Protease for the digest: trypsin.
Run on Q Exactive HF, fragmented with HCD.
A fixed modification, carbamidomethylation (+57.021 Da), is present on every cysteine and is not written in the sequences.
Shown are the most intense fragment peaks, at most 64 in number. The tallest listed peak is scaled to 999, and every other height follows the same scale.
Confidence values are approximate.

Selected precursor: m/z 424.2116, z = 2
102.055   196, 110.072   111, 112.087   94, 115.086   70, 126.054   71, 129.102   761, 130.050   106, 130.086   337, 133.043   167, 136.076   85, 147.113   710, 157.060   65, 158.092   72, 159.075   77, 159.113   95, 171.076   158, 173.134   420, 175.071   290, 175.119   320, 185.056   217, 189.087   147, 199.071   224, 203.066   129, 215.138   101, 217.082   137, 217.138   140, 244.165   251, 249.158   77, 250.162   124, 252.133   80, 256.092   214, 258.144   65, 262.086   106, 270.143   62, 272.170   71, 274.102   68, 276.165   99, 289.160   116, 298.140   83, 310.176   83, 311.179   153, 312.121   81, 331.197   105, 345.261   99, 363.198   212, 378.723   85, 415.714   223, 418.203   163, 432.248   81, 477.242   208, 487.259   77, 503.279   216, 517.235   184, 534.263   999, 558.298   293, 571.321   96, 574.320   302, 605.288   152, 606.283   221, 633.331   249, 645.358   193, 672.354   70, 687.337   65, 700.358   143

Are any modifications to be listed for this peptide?
Yes. Modification list: deamidation on N1.

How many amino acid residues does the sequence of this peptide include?
A total of 9 residues.

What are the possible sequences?
N[Deamidated]SAAATSPK (0.98)

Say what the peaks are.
{"y1 +K": 147.11, "y2 +P": 244.17, "y3 +S": 331.20, "y4 +T": 432.25, "y5 +A": 503.28, "y6 +A": 574.32, "y7 +A": 645.36, "b2 +N[Deamidated]S": 203.07, "b3 +A": 274.10, "b6 +AAT": 517.24, "y1-H2O": 129.10, "y1-NH3": 130.09, "b2-H2O": 185.06, "b3-H2O": 256.09, "a2": 175.07}

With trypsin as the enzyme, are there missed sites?
Missed sites: 0.

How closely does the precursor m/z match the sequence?
The calculated m/z equals 424.2114; accordingly, the error equals +0.4 ppm.

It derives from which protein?
Calcium/calmodulin-dependent protein kinase type II subunit beta (CAMK2B, Q13554), residues 361 to 369.